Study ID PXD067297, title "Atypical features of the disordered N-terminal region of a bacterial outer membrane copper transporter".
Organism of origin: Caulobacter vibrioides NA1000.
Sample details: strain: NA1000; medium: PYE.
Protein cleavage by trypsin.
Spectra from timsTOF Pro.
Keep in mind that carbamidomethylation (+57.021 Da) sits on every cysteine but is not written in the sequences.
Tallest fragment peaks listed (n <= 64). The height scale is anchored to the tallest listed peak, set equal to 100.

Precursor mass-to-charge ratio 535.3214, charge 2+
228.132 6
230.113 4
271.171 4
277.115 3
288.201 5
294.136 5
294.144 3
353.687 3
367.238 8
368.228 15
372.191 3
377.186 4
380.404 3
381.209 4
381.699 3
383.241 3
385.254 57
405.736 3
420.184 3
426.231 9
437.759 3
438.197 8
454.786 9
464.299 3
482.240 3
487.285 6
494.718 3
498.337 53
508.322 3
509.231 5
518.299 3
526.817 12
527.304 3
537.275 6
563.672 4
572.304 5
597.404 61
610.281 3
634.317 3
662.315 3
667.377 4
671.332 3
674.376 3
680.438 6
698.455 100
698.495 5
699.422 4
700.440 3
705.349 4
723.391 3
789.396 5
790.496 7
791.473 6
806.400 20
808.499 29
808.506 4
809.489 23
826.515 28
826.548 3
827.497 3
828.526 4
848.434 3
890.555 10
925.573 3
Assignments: 288.201 (y2), 385.254 (y3), 498.337 (y4), 597.404 (y5), 698.455 (y6), 826.515 (y7), 925.573 (y8), 372.191 (b4), 572.304 (b6), 368.228 (y3-NH3), 680.438 (y6-H2O), 808.506 (y7-H2O), 809.489 (y7-NH3), 454.786 (y8-NH3++), 667.377 (b7-H2O), 526.817 (precursor-NH3++), 228.132 (VQ internal), 230.113 (QT internal)
Match: GSVQTVIPLR, 99%
Modifications: none | Chemical formula: C47H84N14O14 | Theoretical neutral mass: 1068.6291 Da | Precursor mass error: -0.8 ppm | Explained intensity: 64% | Taxon: Caulobacter vibrioides | Stretches of unproven order: G1-S2, L9-R10